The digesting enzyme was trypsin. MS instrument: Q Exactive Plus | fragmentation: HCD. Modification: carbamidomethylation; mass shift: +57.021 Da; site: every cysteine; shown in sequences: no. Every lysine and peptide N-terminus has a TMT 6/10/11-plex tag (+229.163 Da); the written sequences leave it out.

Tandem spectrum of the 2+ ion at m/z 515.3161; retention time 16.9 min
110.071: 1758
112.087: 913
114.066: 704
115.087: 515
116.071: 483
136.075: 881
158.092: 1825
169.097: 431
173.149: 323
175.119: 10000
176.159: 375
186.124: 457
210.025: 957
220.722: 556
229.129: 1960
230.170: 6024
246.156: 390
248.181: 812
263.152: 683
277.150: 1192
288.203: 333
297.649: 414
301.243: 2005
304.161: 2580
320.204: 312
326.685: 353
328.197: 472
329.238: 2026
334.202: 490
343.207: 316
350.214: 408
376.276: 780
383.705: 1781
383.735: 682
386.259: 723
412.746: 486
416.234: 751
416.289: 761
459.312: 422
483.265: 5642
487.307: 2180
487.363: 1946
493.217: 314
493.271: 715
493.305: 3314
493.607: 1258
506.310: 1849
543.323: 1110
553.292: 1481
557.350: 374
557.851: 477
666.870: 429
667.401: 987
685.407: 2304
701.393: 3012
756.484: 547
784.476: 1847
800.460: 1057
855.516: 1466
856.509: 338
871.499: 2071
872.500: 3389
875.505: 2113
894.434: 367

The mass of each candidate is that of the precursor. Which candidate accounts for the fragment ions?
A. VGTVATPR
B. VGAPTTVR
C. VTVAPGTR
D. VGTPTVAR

Final answer: D, VGTPTVAR. b and y ions matched to peaks: 7 for A, 5 for B, 4 for C and 10 for D.

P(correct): 0.99
Interpreted peaks: 175.119 -> y1 | 246.156 -> y2 | 543.323 -> y5 | 701.393 -> y7 | 329.238 -> b1 | 386.259 -> b2 | 487.307 -> b3 | 685.407 -> b5 | 784.476 -> b6 | 855.516 -> b7 | 158.092 -> y1-NH3 | 229.129 -> y2-NH3 | 328.197 -> y3-NH3 | 667.401 -> b5-H2O | 301.243 -> a1 | 459.312 -> a3 | 756.484 -> a6 | 506.310 -> parent-H2O^2 | 112.087 -> immonium R-NH3 | 230.170 -> cleaved tag